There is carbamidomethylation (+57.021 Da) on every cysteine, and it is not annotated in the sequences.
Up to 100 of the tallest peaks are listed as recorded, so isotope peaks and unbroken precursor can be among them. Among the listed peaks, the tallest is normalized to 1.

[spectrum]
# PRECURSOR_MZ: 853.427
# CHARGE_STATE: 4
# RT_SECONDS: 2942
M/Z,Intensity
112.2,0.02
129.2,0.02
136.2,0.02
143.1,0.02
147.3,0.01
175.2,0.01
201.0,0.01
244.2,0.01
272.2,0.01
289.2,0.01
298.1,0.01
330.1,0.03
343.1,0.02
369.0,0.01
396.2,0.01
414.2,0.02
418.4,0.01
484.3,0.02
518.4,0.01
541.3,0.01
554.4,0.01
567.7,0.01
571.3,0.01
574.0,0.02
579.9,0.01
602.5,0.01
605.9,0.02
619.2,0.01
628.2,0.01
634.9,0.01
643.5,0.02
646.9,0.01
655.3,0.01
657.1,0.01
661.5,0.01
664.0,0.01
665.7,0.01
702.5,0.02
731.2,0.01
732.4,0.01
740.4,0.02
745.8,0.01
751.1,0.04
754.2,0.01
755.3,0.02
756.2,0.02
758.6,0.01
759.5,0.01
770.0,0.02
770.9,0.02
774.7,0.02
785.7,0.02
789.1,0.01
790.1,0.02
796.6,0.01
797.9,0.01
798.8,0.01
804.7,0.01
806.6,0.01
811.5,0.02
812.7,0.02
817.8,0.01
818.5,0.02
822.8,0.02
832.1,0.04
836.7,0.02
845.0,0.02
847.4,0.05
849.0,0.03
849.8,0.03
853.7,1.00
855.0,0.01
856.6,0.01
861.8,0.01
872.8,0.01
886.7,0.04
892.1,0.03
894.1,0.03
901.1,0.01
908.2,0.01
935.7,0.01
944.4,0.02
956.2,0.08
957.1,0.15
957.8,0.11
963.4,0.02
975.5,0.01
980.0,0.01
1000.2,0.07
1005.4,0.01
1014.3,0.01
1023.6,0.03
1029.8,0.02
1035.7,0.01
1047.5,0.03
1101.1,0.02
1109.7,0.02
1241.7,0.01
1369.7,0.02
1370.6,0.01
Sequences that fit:
  AAEAAKPDAGTLRVCAAEQPPLSMKDGSGLENR (99%)
Modified residues: only the fixed ones
Formula: C141H236N44O50S2
Bonds covered: 15 of 32
Neutral mass: 3409.679 Da
Order not fixed by the main ion series: P7-D8, A9-E18, P20-L22, S23-M24, G27-L30
Peak assignments: y27³⁺ at 957.1, b19²⁺ at 956.2, y28³⁺ at 1000.2, y8 at 847.4, y25³⁺ at 886.7, y14²⁺ at 751.1, parent-H2O⁴⁺ at 849.0, b18²⁺ at 892.1, y30³⁺ at 1047.5, b4 at 343.1, b2 at 143.1, b17-H2O²⁺ at 818.5, b5 at 414.2, b22²⁺ at 1109.7, y7 at 732.4, y9 at 975.5, b5-H2O at 396.2, y2 at 289.2, y3 at 418.4, a3 at 244.2, y1 at 175.2, y5-NH3 at 571.3, b8 at 754.2

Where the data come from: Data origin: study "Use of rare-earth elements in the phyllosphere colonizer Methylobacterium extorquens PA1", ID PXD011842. The biological material was derived from Methylorubrum extorquens PA1. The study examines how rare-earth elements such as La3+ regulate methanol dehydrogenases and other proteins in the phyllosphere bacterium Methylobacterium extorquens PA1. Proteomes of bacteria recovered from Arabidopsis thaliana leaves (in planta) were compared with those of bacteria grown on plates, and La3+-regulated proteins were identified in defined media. Experimental condition: strain: PA1; material: bacterial cells. Digested with trypsin. The measurements used Orbitrap Fusion as the mass spectrometer and HCD for fragmentation. The fragment scans are low resolution (about ±0.5 m/z).